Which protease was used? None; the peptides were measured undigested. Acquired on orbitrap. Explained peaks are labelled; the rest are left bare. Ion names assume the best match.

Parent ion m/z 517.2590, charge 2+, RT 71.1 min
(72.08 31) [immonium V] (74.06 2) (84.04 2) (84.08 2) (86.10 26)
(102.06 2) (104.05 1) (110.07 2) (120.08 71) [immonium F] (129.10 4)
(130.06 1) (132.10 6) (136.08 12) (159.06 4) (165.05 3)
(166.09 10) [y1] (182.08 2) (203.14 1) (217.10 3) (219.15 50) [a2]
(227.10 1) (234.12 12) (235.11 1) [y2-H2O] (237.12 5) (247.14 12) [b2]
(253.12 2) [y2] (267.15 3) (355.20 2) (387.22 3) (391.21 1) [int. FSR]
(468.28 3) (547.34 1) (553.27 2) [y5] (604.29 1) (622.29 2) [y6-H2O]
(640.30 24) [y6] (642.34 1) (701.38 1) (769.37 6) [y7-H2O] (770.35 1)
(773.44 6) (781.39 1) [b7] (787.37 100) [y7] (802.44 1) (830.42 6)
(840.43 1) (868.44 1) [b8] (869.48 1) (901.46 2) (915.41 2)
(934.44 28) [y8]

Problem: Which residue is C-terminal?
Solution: Phenylalanine (F).

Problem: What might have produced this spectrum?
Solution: VFFSRGSSF 99%

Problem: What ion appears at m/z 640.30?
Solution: m/z 640.30 corresponds to y6, i.e. the last 6 residues (SRGSSF), charge 1+.

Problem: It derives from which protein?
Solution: FERM, ARHGEF and pleckstrin domain-containing protein 2 (FARP2, O94887), residues 333 to 341.

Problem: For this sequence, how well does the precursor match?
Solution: +0.5 ppm, based on a calculated m/z of 517.2587.